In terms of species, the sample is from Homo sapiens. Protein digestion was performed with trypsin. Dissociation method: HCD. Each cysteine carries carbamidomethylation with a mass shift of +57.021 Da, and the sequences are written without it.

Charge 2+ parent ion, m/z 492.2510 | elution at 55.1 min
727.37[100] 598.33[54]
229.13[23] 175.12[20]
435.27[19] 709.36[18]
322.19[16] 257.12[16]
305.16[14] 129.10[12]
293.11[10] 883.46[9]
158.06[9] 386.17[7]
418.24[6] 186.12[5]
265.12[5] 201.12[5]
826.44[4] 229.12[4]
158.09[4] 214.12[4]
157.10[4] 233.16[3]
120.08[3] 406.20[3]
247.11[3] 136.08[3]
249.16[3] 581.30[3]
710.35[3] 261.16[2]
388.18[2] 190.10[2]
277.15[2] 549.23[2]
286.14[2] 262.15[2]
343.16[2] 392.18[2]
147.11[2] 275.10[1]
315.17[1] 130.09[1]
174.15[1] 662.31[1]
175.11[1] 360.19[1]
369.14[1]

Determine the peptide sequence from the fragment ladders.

Precursor m/z 492.2510 at 2+ works out to 982.487 Da neutral mass.

y ladder (C-terminus first), start = water + proton (19.018):
y1 175.12: +156.10 = R
y2 322.19: +147.07 = F
y3 435.27: +113.08 = L/I
y4 598.33: +163.06 = Y
y5 727.37: +129.04 = E
y6 826.44: +99.07 = V
y7 883.46: +57.02 = G
Subtract the last y ion from the whole peptide (MH+): 100.03 = G with the terminal +43.01

b series, reading in from the N-terminus, initial value a proton (1.007):
b(n) 158.06: +157.05 = a gap (residues unknown)
b(n) 257.12: +99.06 = V
b(n) 386.17: +129.05 = E
b(n) 549.23: +163.06 = Y
b(n) 662.31: +113.08 = L/I
Subtracting water and the last b ion from MH+: 303.17 = possibly F + R

(+43.01)-GGVEYLFR is the matched peptide, and its calculated mass is 982.487 Da. The mass differences alone cannot distinguish L from I.

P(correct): 0.99
Fragment assignments: 175.12 -> y1 | 322.19 -> y2 | 435.27 -> y3 | 598.33 -> y4 | 727.37 -> y5 | 826.44 -> y6 | 883.46 -> y7 | 158.06 -> b2 | 257.12 -> b3 | 386.17 -> b4 | 549.23 -> b5 | 662.31 -> b6 | 158.09 -> y1-NH3 | 305.16 -> y2-NH3 | 418.24 -> y3-NH3 | 581.30 -> y4-NH3 | 709.36 -> y5-H2O | 710.35 -> y5-NH3 | 229.13 -> a3 | 129.10 -> GV-CO internal | 157.10 -> GV internal | 201.12 -> VE-CO internal | 229.12 -> VE internal | 233.16 -> LF-CO internal | 249.16 -> YL-CO internal | 261.16 -> LF internal | 265.12 -> EY-CO internal | 275.10 -> EY-H2O internal | 277.15 -> YL internal | 286.14 -> GVE internal | 293.11 -> EY internal | 388.18 -> EYL-H2O internal | 392.18 -> VEY internal | 406.20 -> EYL internal | 120.08 -> imm F | 136.08 -> imm Y